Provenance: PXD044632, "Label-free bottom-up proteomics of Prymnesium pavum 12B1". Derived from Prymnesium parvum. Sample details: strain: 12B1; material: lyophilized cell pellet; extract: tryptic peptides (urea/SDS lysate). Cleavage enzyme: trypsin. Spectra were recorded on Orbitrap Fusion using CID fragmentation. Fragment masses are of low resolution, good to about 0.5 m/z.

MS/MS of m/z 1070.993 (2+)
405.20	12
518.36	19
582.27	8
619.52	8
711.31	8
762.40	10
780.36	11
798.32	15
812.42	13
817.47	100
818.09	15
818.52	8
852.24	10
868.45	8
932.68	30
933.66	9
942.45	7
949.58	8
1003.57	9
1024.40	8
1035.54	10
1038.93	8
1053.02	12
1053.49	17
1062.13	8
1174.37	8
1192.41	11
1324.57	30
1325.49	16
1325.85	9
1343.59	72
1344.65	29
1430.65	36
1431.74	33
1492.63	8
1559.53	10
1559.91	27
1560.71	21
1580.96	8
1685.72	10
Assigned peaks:
y3 +MVR	405.20
y4 +L	518.36
y5 +T	619.52
y7 +PT	817.47
y8 +D	932.68
y9 +A	1003.57
y12 +PEN	1343.59
y13 +S	1430.65
y14 +E	1559.91
b5	582.27
b6 +E	711.31
b7 +S	798.32
b9 +PE	1024.40
b12 +NAD	1324.57
b7-H2O	780.36
b11-NH3	1192.41
precursor-H2O++	1062.13
y8 13C	933.66
b12 13C	1325.49
y12 13C	1344.65
y13 13C	1431.74
y14 13C	1560.71
Proposed sequence: M[+15.9949]TSFVESPENADPTTLMVR
Match confidence: very high
Elemental formula: C90H145N23O33S2
Matched intensity: 74%
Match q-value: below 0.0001
Protein's organism: Prymnesium parvum
Neutral mass: 2139.971 Da